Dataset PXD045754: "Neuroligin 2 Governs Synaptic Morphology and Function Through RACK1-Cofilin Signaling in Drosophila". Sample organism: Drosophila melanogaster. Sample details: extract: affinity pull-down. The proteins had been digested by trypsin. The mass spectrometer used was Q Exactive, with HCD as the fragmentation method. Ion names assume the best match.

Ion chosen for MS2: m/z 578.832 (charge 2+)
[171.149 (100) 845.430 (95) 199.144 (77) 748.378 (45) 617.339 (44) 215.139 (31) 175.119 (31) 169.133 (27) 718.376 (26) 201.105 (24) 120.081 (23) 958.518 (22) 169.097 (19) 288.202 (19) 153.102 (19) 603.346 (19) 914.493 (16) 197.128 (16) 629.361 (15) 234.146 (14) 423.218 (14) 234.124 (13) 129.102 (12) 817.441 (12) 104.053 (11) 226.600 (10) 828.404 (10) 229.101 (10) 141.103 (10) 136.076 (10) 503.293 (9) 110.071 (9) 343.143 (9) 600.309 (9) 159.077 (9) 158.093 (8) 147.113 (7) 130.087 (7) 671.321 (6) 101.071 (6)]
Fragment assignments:
ion	m/z
y1	175.119
y2	288.202
y4	503.293
y5	617.339
y6	748.378
y7	845.430
y7++	423.218
y8	958.518
b2	199.144
y1-NH3	158.093
y5-NH3	600.309
y7-NH3	828.404
a2	171.149
internal-PM-CO	201.105
internal-PM	229.101
internal-PMN	343.143
internal-PMNSQI	671.321
imm(Q)	101.071
imm(M)	104.053
Candidate peptides:
1. VVLPMNSQIR | 90%
Modifications: none
Calculated mass: 1155.6434 Da
Bonds covered: 7 of 9
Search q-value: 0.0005
Measured neutral mass: 1155.649 Da
Residues the ladder does not order: S7-Q8